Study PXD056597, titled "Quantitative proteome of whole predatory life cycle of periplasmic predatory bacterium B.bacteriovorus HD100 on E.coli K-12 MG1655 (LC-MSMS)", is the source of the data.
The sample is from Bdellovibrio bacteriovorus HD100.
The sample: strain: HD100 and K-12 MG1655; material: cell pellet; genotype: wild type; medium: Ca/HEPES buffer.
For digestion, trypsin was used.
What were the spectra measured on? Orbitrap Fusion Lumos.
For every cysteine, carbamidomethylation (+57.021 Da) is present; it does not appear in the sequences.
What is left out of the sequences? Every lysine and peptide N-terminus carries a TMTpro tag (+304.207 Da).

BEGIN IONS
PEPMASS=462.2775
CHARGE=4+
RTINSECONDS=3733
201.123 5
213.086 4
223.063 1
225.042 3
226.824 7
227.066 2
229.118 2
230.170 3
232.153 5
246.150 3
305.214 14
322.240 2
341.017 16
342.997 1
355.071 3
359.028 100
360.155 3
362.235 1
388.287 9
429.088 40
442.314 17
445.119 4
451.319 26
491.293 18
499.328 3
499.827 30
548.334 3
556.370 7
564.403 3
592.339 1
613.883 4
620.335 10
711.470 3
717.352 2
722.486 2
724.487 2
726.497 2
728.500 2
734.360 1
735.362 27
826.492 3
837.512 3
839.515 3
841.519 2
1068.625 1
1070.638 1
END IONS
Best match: WEDLDKK
ID confidence: confident
Modified residues: only the fixed ones; Formula: C66[13C]21H139N13[15N]6O23; Precursor mass error: -0.5 ppm; Explained intensity: 38%; Bond coverage: 6 of 6; Species: Bdellovibrio bacteriovorus
Interpreted peaks:
  499.827 y3++
  735.362 b3
  451.319 y1
  491.293 b1
  442.314 y2++
  305.214 tag ion
  620.335 b2
  556.370 y4++
  613.883 y5++
  717.352 b3-H2O
  592.339 a2